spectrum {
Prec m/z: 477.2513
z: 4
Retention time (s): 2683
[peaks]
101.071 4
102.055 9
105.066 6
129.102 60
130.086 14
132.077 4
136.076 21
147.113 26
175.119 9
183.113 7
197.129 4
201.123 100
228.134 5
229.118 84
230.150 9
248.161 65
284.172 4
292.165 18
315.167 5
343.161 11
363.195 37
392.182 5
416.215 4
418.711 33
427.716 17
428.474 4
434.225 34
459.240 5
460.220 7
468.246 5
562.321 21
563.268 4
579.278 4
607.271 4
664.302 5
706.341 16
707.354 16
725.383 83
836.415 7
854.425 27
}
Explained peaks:
147.11 y1
248.16 y2
434.23 y4
562.32 y5
725.38 y6
363.20 y6^2
854.43 y7
427.72 y7^2
129.10 y1-18
130.09 y1-17
230.15 y2-18
416.22 y4-18
836.42 y7-18
418.71 y7-18^2
468.25 b9-18^2
102.06 a1
201.12 int. VE-28
228.13 int. VQ
229.12 int. VE
292.17 int. YK
315.17 int. KGE
392.18 int. VEY
101.07 immonium Q
136.08 immonium Y
Potential peptides:
#1 [Acetyl]-SEGGKPKVQVEYKGETK, probability 90%
Modified residues: acetylation on the N-terminus
Monoisotopic mass: 1904.9844 Da
Share of listed intensity explained: 86%
Residues whose order the peaks leave open: S1-V10, G14-E15

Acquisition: The sample derives from Homo sapiens. Sample conditions: strain: primary erythroid progenitor (CFU-E) cells; material: whole cell lysate; clinical group: healthy donor; treatment: unstimulated, growth factor deprived; method: label-free LC-MS/MS, Q Exactive. The technique used to fragment the peptides was HCD.